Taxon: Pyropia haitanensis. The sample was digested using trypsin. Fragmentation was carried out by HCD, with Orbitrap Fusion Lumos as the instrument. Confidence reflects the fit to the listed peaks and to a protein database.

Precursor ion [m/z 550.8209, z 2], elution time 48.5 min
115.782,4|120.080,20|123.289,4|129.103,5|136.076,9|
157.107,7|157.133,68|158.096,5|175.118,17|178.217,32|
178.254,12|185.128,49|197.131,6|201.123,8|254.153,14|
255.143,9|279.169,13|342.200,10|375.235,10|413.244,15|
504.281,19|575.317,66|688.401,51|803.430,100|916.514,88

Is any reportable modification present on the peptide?
No reportable modification.

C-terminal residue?
Arginine, i.e. R.

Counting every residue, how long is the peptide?
Number of residues: 10.

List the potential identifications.
ALLDIAELSR
ID confidence: very strong, 99%

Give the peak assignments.
y1 = 175.118, y3 = 375.235, y4 = 504.281, y5 = 575.317, y6 = 688.401, y7 = 803.430, y8 = 916.514, b2 = 185.128, b4 = 413.244, y1-H2O = 157.107, a2 = 157.133, int(LS) = 201.123

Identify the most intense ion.
Ion y7 is the peak at m/z 803.430: the last 7 residues (DIAELSR), charge 1+.

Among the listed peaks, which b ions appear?
b2 and b4.

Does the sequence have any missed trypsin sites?
Missed cleavages: none.